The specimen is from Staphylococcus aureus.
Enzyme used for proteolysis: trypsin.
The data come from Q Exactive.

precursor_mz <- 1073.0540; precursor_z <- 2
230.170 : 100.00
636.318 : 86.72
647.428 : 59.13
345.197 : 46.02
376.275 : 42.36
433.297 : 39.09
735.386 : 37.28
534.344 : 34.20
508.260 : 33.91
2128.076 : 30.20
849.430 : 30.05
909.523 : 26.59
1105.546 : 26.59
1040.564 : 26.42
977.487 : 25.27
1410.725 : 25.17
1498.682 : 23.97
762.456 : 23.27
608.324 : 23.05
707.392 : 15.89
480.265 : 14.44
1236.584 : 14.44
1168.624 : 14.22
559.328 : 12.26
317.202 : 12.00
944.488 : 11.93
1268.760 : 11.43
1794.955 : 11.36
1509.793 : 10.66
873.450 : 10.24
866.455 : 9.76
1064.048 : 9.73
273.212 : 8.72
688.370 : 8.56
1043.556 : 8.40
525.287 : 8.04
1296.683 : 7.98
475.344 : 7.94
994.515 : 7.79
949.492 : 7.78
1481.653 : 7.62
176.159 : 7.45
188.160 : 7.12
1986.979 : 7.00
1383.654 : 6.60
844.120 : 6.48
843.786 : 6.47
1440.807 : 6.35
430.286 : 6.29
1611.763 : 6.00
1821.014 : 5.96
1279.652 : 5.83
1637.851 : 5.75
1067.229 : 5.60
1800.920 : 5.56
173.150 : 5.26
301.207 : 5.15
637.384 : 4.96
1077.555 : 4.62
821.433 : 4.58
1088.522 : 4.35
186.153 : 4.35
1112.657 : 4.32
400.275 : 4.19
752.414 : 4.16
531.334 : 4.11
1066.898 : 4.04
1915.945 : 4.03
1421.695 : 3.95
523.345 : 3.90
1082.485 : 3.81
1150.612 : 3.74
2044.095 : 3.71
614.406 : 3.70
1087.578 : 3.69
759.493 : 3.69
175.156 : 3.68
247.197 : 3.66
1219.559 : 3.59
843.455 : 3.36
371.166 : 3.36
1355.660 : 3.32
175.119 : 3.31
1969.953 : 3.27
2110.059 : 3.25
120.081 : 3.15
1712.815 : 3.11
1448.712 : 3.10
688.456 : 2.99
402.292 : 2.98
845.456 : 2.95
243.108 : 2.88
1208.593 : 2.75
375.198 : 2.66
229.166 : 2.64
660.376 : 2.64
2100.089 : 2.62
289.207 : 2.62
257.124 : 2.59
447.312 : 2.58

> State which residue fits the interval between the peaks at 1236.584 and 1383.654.
gap=147.070; residue=phenylalanine (F); residue mass=147.068

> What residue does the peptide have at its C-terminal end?
Residue: lysine (K).

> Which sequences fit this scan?
[TMT6plex]-DYQVNQQMFDLTGK[TMT6plex] - firm, 99%

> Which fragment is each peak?
376.275 y1, 433.297 y2, 534.344 y3, 647.428 y4, 762.456 y5, 909.523 y6, 1040.564 y7, 1168.624 y8, 1296.683 y9, 1410.725 y10, 1509.793 y11, 1637.851 y12, 1800.920 y13, 345.197 b1, 508.260 b2, 636.318 b3, 735.386 b4, 849.430 b5, 977.487 b6, 1105.546 b7, 1236.584 b8, 1383.654 b9, 1498.682 b10, 1611.763 b11, 1712.815 b12, 1150.612 y8-H2O, 1279.652 y9-NH3, 1088.522 b7-NH3, 1219.559 b8-NH3, 1481.653 b10-NH3, 317.202 a1, 480.265 a2, 608.324 a3, 707.392 a4, 821.433 a5, 949.492 a6, 1077.555 a7, 1208.593 a8, 1355.660 a9, 1064.048 precursor-H2O²⁺, 243.108 NQ internal, 257.124 QQ internal, 371.166 NQQ internal, 120.081 imm F, 230.170 intact tag